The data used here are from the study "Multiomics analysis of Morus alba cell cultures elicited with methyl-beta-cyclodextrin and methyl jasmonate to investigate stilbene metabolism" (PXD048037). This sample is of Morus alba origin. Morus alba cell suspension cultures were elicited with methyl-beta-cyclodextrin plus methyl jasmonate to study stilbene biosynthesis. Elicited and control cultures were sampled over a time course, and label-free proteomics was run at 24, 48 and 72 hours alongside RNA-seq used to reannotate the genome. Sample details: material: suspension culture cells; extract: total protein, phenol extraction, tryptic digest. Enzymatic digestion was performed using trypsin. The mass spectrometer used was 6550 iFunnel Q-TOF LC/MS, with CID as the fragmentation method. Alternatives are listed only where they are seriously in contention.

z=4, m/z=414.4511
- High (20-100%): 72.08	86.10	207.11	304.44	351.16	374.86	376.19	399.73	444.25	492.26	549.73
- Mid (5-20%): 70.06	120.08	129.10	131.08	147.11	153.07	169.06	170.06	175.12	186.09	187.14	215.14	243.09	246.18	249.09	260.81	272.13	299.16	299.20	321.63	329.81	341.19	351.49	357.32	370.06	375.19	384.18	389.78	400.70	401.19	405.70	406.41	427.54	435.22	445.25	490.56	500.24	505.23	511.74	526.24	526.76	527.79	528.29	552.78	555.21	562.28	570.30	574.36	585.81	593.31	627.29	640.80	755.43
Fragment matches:
ion	m/z
y1+ +R	175.12
y3+ +SN	376.19
y4+ +E	505.23
y9++	549.73
b4+	444.25
b9++	526.24
y2-NH3+	272.13
y6-NH3++	351.16
immonium V	72.08
immonium L/I	86.10
Peptide call: RLSSINVENVESNR plus a calcium ion in place of two protons (+37.947 Da), site not determined [40%]
Observed mass: 1653.775 Da